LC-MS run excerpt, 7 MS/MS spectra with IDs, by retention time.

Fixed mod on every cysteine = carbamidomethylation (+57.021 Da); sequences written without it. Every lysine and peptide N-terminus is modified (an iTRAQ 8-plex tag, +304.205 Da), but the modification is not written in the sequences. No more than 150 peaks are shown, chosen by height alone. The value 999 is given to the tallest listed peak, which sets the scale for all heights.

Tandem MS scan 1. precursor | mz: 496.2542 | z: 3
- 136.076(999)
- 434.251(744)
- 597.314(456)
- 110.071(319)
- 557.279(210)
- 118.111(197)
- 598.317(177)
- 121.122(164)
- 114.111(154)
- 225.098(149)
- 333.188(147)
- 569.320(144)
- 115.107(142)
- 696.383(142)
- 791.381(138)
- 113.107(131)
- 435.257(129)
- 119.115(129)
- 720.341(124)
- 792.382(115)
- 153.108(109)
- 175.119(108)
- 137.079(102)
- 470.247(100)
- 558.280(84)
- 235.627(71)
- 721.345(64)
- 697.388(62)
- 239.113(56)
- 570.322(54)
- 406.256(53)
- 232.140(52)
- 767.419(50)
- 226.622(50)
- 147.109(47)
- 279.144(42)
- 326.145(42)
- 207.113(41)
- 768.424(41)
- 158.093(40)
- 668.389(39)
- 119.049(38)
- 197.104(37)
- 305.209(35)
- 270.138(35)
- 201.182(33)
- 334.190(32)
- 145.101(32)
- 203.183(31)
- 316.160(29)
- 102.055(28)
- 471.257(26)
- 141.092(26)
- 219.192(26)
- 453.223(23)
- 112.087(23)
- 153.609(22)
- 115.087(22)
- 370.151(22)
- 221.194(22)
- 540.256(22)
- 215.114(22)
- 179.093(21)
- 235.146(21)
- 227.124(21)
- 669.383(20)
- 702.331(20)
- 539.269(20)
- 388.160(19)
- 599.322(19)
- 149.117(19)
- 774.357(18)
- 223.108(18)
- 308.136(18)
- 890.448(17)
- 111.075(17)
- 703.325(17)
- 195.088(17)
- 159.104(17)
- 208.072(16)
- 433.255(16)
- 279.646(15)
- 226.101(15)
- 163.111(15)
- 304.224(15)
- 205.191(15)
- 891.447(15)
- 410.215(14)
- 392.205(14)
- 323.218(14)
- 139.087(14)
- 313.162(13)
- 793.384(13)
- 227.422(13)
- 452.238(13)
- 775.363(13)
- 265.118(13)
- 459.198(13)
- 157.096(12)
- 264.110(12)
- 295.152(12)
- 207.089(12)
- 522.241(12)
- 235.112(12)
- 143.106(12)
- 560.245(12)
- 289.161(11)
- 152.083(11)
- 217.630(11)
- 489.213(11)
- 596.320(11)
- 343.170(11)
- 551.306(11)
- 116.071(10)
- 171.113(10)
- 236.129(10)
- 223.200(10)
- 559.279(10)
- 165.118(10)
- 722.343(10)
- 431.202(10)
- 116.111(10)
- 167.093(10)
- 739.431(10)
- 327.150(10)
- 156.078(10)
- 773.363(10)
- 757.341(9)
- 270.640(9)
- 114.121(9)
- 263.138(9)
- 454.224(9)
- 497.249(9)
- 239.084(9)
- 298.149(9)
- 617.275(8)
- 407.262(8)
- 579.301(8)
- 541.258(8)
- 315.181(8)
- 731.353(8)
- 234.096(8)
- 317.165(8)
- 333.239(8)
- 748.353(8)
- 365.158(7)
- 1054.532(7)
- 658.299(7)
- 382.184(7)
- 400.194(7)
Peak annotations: y1 (175.12); y2 (232.14); y3 (333.19); y4 (470.25); y4++ (235.63); y5 (557.28); y5++ (279.14); y6 (720.34); y7 (791.38); y8 (890.45); b1 (434.25); b2 (597.31); b3 (696.38); b4 (767.42); y1-NH3 (158.09); y2-NH3 (215.11); y3-H2O (315.18); y3-NH3 (316.16); y4-H2O (452.24); y4-NH3 (453.22); y4-H2O++ (226.62); y5-H2O (539.27); y5-NH3 (540.26); y5-H2O++ (270.14); y6-H2O (702.33); y7-H2O (773.36); y7-NH3 (774.36); a1 (406.26); a2 (569.32); a3 (668.39); a4 (739.43); int VA (171.11); int SH-CO (197.10); int SH-H2O (207.09); int SH (225.10); int YV-CO (235.15); int HT (239.11); int YV (263.14); int SHT-H2O (308.14); int SHT (326.15); int YSH-H2O (370.15); int YSH (388.16); int AYSH (459.20); imm(E) (102.06); imm(H) (110.07); imm(R-NH3) (112.09); imm(Y) (136.08); reporter (113.11); reporter (114.11); reporter (114.12); reporter (115.11); reporter (116.11); reporter (118.11); reporter (119.12); reporter (121.12); imm(H) isotope (111.08); imm(Y) isotope (137.08); int SH isotope (226.10); y4-H2O++ isotope (227.12); y4++ isotope (236.13); y5-H2O++ isotope (270.64); y5++ isotope (279.65); y3-NH3 isotope (317.17); int SHT isotope (327.15); y3 isotope (334.19); a1 isotope (407.26); b1 isotope (435.26); y4-NH3 isotope (454.22); y5-NH3 isotope (541.26); y5 isotope (558.28); y5 2nd isotope (559.28); a2 isotope (570.32); b2 isotope (598.32); b2 2nd isotope (599.32); b3 isotope (697.39); y6 isotope (721.35); y6 2nd isotope (722.34); b4 isotope (768.42); y7-NH3 isotope (775.36); y7 isotope (792.38); y7 2nd isotope (793.38); y8 isotope (891.45)
Putative peptide: EYVAYSHTGR
Confidence: 0.99
Modifications: only the fixed ones | Monoisotopic mass: 1485.7519 Da | Backbone bonds with an ion: 9 of 9

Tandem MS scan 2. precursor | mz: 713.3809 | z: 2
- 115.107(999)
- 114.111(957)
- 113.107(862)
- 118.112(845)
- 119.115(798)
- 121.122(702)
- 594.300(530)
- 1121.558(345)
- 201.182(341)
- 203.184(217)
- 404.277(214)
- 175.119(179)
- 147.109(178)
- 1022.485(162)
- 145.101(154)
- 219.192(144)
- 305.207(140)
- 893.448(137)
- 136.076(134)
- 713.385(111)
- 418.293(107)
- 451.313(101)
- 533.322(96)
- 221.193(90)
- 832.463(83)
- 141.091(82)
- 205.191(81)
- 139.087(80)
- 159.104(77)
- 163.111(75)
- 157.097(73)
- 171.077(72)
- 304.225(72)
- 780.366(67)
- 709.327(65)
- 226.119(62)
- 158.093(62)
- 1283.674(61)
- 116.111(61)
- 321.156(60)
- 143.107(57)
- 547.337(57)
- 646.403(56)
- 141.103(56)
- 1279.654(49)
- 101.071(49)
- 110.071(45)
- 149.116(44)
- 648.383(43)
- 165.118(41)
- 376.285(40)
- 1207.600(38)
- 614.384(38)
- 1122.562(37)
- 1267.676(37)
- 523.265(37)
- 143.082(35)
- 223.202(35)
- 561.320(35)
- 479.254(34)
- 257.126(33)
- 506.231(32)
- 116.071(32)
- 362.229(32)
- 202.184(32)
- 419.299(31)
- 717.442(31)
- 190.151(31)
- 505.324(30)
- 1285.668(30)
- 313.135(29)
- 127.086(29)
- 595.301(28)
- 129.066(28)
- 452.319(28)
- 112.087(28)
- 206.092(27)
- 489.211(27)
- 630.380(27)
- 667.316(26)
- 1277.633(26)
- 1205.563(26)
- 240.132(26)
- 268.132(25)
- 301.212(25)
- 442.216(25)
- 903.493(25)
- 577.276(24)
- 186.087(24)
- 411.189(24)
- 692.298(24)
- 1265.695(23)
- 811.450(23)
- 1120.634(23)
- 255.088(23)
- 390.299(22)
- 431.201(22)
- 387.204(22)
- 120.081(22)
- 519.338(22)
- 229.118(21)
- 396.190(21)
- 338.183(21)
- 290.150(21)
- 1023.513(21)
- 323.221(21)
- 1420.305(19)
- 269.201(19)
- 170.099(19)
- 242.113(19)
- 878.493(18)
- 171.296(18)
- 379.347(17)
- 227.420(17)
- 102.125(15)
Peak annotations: y1 (175.12); y2 (338.18); y4 (523.27); y5 (594.30); y6 (709.33); y7 (780.37); y8 (893.45); y9 (1022.49); b1 (404.28); b2 (533.32); b3 (646.40); b4 (717.44); b5 (832.46); b6 (903.49); y1-NH3 (158.09); y2-NH3 (321.16); y4-NH3 (506.23); y5-NH3 (577.28); y6-NH3 (692.30); a1 (376.29); a2 (505.32); prec++ (713.39); int AGQ (257.13); imm(Q) (101.07); imm(R-NH3) (112.09); imm(Y) (136.08); reporter (113.11); reporter (114.11); reporter (115.11); reporter (116.11); reporter (118.11); reporter (119.12); reporter (121.12); y5 isotope (595.30)
Putative peptide: VELADAGQYR
Confidence: 0.99
Modifications: only the fixed ones | Monoisotopic mass: 1424.7566 Da | Backbone bonds with an ion: 8 of 9

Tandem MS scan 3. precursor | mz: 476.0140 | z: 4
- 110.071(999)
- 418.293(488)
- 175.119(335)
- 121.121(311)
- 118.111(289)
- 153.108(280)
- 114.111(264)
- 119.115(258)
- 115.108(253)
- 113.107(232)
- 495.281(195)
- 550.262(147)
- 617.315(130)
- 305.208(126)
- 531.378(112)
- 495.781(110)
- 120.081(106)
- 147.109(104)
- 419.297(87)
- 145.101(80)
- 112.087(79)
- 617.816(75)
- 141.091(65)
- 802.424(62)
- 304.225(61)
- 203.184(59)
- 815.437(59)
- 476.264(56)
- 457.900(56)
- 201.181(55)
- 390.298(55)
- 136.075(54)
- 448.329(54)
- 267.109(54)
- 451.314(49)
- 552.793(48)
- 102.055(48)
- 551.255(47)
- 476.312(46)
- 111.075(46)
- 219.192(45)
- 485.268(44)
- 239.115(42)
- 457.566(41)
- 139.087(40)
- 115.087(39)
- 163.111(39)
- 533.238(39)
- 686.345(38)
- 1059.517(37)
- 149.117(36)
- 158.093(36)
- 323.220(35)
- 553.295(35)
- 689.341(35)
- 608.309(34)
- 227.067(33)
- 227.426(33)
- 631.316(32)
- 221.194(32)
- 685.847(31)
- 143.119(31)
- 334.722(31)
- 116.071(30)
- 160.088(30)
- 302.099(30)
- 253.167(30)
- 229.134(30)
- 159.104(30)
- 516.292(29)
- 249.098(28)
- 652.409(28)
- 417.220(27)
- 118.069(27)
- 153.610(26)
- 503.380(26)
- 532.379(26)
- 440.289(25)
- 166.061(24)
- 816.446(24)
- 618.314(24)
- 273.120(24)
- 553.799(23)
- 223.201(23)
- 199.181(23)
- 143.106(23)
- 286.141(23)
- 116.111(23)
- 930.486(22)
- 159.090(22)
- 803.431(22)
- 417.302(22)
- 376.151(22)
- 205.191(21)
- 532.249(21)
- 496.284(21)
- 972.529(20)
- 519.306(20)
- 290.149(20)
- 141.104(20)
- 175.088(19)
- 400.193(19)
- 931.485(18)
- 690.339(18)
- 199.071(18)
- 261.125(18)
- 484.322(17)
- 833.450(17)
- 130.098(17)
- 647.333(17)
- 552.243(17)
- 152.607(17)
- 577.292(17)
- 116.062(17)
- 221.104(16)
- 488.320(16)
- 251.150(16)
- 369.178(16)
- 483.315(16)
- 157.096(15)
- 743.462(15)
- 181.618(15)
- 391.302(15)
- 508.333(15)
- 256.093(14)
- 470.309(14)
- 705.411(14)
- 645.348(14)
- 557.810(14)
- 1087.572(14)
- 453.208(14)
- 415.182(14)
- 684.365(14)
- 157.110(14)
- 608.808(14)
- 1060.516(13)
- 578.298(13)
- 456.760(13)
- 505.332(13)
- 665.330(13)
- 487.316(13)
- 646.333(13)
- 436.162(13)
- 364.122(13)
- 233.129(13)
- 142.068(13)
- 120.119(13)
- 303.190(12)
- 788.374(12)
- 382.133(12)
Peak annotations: y1 (175.12); y2 (290.15); y3 (453.21); y4 (550.26); y8++ (495.28); y9++ (552.79); y10++ (617.32); y11++ (685.85); y11+++ (457.57); b1 (418.29); b2 (531.38); b3++ (334.72); b5++ (456.76); b6++ (485.27); y1-H2O (157.11); y1-NH3 (158.09); y2-NH3 (273.12); y4-H2O (532.25); y4-NH3 (533.24); y5-NH3 (689.34); y6-NH3 (802.42); y8-NH3 (972.53); y10-H2O++ (608.31); a1 (390.30); a2 (503.38); int PY-CO (233.13); int HE-CO (239.12); int HE-H2O (249.10); int IH (251.15); int PY (261.13); int HE (267.11); int DGI (286.14); int EDG (302.10); int HED-H2O (364.12); int PYD (376.15); int HED (382.13); int EDGI (415.18); imm(E) (102.06); imm(H) (110.07); imm(R-NH3) (112.09); imm(Y) (136.08); reporter (113.11); reporter (114.11); reporter (115.11); reporter (116.11); reporter (118.11); reporter (119.12); reporter (120.12); reporter (121.12); imm(H) isotope (111.08); a1 isotope (391.30); b1 isotope (419.30); y11+++ isotope (457.90); y8++ isotope (495.78); y8++ 2nd isotope (496.28); b2 isotope (532.38); y9++ isotope (553.30); y9++ 2nd isotope (553.80); y10-H2O++ isotope (608.81); y10++ isotope (617.82); y10++ 2nd isotope (618.31); y11++ isotope (686.35); y5-NH3 isotope (690.34); y6-NH3 isotope (803.43)
Putative peptide: LIHEDGIIRPYDR
Confidence: 0.90
Modifications: only the fixed ones | Monoisotopic mass: 1900.0473 Da | Backbone bonds with an ion: 10 of 12 | From protein: Vacuolar protein sorting 13 homolog C (VPS13C, A0A452FH58)

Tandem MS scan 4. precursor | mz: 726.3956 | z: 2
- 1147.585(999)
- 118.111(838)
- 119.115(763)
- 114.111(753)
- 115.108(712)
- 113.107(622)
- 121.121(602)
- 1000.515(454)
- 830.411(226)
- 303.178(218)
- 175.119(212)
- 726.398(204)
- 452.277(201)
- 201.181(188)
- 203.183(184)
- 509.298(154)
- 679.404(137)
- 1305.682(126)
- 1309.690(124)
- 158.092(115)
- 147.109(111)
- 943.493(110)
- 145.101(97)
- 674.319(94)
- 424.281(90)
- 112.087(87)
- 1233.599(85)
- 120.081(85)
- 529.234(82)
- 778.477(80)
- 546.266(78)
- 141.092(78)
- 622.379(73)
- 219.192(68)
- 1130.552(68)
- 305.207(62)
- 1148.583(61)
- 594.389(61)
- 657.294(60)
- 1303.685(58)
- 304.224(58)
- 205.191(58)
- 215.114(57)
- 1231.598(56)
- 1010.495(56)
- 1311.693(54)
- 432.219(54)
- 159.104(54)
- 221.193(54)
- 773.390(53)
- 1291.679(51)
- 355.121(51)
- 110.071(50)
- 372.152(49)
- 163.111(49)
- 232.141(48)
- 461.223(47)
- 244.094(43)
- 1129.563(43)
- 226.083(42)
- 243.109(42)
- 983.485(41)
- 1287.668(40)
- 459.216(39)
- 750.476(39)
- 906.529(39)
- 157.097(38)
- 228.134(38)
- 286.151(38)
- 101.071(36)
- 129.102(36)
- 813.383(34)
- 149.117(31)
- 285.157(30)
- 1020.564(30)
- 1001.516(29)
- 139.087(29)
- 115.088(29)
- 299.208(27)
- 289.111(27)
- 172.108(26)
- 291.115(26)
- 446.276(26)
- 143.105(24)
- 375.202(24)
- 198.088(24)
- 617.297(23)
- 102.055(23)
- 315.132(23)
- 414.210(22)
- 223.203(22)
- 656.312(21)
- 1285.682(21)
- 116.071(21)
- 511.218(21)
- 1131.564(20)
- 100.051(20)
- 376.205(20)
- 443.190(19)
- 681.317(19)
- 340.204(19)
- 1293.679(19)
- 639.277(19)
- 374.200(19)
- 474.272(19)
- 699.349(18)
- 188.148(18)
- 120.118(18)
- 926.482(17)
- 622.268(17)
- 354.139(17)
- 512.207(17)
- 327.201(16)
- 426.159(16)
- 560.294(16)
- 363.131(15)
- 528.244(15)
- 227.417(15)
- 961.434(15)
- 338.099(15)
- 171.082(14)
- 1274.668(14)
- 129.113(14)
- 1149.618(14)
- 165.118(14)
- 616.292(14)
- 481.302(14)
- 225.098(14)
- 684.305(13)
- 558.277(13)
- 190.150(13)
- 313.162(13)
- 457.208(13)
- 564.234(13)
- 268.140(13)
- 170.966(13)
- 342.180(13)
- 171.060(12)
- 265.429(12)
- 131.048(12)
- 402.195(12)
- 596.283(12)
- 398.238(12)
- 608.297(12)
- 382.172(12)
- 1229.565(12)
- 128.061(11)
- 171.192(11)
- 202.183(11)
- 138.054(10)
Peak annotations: y1 (175.12); y2 (232.14); y3 (303.18); y4 (432.22); y5 (546.27); y6 (674.32); y7 (773.39); y8 (830.41); y9 (943.49); y10 (1000.52); b1 (452.28); b2 (509.30); b3 (622.38); b4 (679.40); b5 (778.48); b6 (906.53); b7 (1020.56); b8 (1149.62); y1-NH3 (158.09); y2-NH3 (215.11); y3-NH3 (286.15); y4-H2O (414.21); y5-H2O (528.24); y5-NH3 (529.23); y6-H2O (656.31); y6-NH3 (657.29); y8-NH3 (813.38); y9-NH3 (926.48); y10-NH3 (983.49); a1 (424.28); a2 (481.30); a3 (594.39); a5 (750.48); prec++ (726.40); int GV-CO (129.10); int GV (157.10); int NE-H2O (226.08); int VQ (228.13); int QN (243.11); int NE (244.09); int GVQ (285.16); int NEA (315.13); int GLGV (327.20); int QNE-H2O (354.14); int QNE (372.15); int LGVQ (398.24); int QNEA (443.19); imm(Q) (101.07); imm(E) (102.06); imm(R-NH3) (112.09); imm(R) (129.11); reporter (113.11); reporter (114.11); reporter (115.11); reporter (118.11); reporter (119.12); reporter (120.12); reporter (121.12); y10 isotope (1001.52)
Putative peptide: FGLGVQNEAGR
Confidence: 0.99
Modifications: only the fixed ones | Monoisotopic mass: 1450.7835 Da | Backbone bonds with an ion: 10 of 10 | From protein: Endonuclease/exonuclease/phosphatase domain-containing protein (A0A452G0W8)

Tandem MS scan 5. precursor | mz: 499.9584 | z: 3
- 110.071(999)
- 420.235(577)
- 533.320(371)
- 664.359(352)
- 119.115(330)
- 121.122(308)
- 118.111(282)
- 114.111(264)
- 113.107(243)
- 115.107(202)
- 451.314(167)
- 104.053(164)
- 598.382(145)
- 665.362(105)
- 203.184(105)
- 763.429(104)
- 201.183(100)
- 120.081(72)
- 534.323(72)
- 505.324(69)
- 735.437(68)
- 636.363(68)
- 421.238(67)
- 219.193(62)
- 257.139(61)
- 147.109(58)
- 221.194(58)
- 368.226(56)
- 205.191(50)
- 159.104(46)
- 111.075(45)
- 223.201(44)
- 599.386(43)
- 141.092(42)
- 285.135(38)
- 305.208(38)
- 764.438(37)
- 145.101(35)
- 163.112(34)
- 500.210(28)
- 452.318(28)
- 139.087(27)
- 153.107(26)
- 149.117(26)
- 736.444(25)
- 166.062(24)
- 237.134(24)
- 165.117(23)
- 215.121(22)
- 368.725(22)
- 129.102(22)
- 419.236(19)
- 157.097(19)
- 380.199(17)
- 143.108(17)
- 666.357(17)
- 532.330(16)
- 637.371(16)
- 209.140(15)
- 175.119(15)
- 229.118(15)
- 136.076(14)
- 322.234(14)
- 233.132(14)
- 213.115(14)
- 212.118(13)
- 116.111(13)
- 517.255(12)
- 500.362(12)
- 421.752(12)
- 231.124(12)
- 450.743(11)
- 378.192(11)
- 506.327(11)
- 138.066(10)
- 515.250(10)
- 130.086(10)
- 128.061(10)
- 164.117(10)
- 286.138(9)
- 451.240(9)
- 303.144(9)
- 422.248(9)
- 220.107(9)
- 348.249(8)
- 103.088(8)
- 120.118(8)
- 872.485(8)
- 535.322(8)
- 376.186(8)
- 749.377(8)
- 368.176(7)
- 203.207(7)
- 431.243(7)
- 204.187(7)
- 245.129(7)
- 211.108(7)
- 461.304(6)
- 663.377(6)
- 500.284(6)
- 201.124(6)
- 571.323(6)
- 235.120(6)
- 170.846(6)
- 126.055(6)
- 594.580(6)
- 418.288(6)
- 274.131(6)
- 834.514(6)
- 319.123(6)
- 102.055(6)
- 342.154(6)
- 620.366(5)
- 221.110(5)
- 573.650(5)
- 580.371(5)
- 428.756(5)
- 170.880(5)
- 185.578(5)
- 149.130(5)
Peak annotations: y1 (451.31); y2 (598.38); y3 (735.44); y3++ (368.23); y4 (834.51); b1 (420.24); b2 (533.32); b3 (664.36); b4 (763.43); b5++ (450.74); y2-H2O (580.37); a2 (505.32); a3 (636.36); int VH-CO (209.14); int VH (237.13); int IM (245.13); imm(M) (104.05); imm(H) (110.07); whole tag (305.21); reporter (113.11); reporter (114.11); reporter (115.11); reporter (116.11); reporter (118.11); reporter (119.12); reporter (120.12); reporter (121.12); imm(H) isotope (111.08); y3++ isotope (368.73); b1 isotope (421.24); y1 isotope (452.32); a2 isotope (506.33); b2 isotope (534.32); b2 2nd isotope (535.32); y2 isotope (599.39); a3 isotope (637.37); b3 isotope (665.36); y3 isotope (736.44); b4 isotope (764.44)
Putative peptide: DIMVHFK
Confidence: 0.99
Modifications: only the fixed ones | Monoisotopic mass: 1496.8635 Da | Backbone bonds with an ion: 6 of 6

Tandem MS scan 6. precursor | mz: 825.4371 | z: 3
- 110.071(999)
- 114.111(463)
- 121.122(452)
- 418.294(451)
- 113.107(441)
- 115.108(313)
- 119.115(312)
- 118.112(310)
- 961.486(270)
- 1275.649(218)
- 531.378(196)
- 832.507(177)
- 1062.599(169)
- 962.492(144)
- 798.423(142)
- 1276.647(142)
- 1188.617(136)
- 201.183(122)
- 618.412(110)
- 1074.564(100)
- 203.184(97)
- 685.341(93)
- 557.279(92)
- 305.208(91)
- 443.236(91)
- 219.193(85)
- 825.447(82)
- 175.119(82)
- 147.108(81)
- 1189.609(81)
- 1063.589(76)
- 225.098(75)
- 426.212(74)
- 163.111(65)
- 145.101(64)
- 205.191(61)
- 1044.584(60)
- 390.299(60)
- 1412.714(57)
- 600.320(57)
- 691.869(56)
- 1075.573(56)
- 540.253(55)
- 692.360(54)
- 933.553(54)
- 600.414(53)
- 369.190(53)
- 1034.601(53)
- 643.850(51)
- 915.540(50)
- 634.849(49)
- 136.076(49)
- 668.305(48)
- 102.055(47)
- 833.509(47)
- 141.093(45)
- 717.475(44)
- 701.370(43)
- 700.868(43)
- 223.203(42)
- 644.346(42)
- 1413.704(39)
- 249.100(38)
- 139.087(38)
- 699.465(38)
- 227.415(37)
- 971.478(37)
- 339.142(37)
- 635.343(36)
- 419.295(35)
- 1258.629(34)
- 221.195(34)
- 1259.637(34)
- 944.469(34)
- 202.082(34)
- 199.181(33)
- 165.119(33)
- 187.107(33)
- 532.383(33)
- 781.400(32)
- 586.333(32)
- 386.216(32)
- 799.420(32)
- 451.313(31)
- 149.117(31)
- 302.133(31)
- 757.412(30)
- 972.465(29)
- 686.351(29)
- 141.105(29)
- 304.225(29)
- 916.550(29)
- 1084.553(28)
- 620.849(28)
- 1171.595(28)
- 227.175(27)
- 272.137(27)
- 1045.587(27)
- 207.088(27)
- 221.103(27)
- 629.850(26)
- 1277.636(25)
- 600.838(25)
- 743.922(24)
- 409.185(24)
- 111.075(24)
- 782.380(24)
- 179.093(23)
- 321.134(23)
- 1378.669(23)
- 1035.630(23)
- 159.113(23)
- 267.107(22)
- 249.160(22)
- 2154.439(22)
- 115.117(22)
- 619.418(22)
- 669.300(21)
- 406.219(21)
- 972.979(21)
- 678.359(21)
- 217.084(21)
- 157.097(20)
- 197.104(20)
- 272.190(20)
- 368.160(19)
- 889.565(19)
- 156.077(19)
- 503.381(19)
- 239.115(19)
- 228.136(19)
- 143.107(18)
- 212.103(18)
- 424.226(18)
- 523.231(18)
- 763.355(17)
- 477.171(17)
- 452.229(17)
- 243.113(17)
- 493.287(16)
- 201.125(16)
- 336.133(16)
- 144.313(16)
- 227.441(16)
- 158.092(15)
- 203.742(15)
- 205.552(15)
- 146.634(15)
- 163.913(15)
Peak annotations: y1 (175.12); y3 (386.22); y4 (443.24); y5 (557.28); y6 (685.34); y7 (798.42); y8 (961.49); y9 (1074.56); y10 (1188.62); y11 (1275.65); y12 (1412.71); y17++ (972.47); b1 (418.29); b2 (531.38); b3 (618.41); b4 (717.48); b5 (832.51); b6 (933.55); b7 (1062.60); b9++ (643.85); b10++ (700.87); b11++ (757.41); y1-NH3 (158.09); y2-NH3 (272.14); y3-NH3 (369.19); y4-NH3 (426.21); y5-NH3 (540.25); y6-NH3 (668.31); y7-NH3 (781.40); y8-NH3 (944.47); y10-NH3 (1171.60); y11-NH3 (1258.63); b4-H2O (699.47); b6-H2O (915.54); b7-H2O (1044.58); b9-H2O++ (634.85); b10-H2O++ (691.87); b10-NH3++ (692.36); b17-H2O++ (1084.55); a1 (390.30); a2 (503.38); a7 (1034.60); int SV-CO (159.11); int SV (187.11); int HS-CO (197.10); int IS (201.13); int SN (202.08); int HS-H2O (207.09); int PN (212.10); int DT (217.08); int HS (225.10); int NI (228.14); int EH-CO (239.12); int EH-H2O (249.10); int EH (267.11); int SVD (302.13); int HSN (339.14); imm(E) (102.06); imm(H) (110.07); imm(Y) (136.08); reporter (113.11); reporter (114.11); reporter (115.11); reporter (115.12); reporter (118.11); reporter (119.12); reporter (121.12); imm(H) isotope (111.08); b1 isotope (419.30); b2 isotope (532.38); b3 isotope (619.42); b9++ isotope (644.35); y6 isotope (686.35); b10++ isotope (701.37); y7 isotope (799.42); b5 isotope (833.51); b6-H2O isotope (916.55); y8 isotope (962.49); b7-H2O isotope (1045.59); y9 isotope (1075.57); y11-NH3 isotope (1259.64); y11 isotope (1276.65)
Putative peptide: LISVDTEHSNIYLQNGPNR
Confidence: 0.99
Modifications: only the fixed ones | Monoisotopic mass: 2473.2868 Da | Backbone bonds with an ion: 17 of 18

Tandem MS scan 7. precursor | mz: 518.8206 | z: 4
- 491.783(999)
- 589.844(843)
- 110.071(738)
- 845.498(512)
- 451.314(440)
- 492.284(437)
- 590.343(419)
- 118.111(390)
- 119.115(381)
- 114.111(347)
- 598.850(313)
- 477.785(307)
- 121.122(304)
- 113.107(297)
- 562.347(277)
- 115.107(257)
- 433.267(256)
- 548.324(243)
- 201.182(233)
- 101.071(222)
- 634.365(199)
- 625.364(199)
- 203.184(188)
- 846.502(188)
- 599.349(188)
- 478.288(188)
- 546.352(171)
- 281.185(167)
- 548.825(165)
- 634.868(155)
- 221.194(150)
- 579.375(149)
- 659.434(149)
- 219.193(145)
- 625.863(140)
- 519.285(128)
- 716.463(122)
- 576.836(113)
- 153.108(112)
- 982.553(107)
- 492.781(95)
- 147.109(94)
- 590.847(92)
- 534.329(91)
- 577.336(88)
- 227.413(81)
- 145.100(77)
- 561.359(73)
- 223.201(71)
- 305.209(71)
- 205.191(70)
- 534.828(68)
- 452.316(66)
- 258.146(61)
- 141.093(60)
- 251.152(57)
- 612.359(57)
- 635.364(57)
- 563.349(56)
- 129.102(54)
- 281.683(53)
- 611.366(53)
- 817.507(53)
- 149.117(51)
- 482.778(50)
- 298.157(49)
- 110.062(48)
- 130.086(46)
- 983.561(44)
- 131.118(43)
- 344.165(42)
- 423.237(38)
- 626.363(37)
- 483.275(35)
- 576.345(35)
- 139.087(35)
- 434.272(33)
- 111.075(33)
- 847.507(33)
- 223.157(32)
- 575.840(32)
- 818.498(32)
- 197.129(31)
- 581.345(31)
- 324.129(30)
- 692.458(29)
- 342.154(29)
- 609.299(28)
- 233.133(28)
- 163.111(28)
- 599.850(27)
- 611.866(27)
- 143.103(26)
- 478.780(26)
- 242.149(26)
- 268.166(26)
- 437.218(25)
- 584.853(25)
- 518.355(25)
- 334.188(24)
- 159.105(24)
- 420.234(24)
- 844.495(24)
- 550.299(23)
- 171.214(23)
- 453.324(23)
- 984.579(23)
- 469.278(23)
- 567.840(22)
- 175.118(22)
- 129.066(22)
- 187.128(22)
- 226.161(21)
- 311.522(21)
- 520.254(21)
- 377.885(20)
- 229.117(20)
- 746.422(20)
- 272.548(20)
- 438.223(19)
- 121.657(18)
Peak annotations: y1 (451.31); y1++ (226.16); y2 (579.38); y3 (692.46); b1 (433.27); b2 (546.35); b3 (659.43); b4 (716.46); b5 (845.50); b6 (982.55); b6++ (491.78); b7++ (548.32); b8++ (598.85); b9++ (634.37); y2-H2O (561.36); y2-NH3 (562.35); b6-H2O++ (482.78); b8-H2O++ (589.84); b9-H2O++ (625.36); a5 (817.51); int LQ (242.15); int GEH (324.13); imm(Q) (101.07); imm(H) (110.07); whole tag (305.21); reporter (113.11); reporter (114.11); reporter (115.11); reporter (118.11); reporter (119.12); reporter (121.12); imm(H) isotope (111.08); b1 isotope (434.27); y1 isotope (452.32); y1 2nd isotope (453.32); b6-H2O++ isotope (483.28); b6++ isotope (492.28); b6++ 2nd isotope (492.78); b7++ isotope (548.83); y2-NH3 isotope (563.35); b8-H2O++ isotope (590.34); b8-H2O++ 2nd isotope (590.85); b8++ isotope (599.35); b8++ 2nd isotope (599.85); b9-H2O++ isotope (625.86); b9-H2O++ 2nd isotope (626.36); b9++ isotope (634.87); b9++ 2nd isotope (635.36); b5 isotope (846.50); b5 2nd isotope (847.51); b6 isotope (983.56)
Putative peptide: QLLGEHLTAILQK
Confidence: 0.99
Modifications: only the fixed ones | Monoisotopic mass: 2071.2615 Da | Backbone bonds with an ion: 12 of 12

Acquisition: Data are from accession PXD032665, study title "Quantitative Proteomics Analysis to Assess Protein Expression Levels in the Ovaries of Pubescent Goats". The sample analysed here came from Capra hircus. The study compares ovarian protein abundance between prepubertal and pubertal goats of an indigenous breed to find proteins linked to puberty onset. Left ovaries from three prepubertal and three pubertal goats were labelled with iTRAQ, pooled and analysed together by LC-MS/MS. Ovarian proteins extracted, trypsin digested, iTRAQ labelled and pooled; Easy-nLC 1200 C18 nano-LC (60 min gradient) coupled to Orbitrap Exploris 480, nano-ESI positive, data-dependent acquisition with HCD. Sample details: strain: Anhui white goat; material: ovary; itraq mix: prepubertal and pubertal ovaries. Enzymatic digestion was performed using trypsin.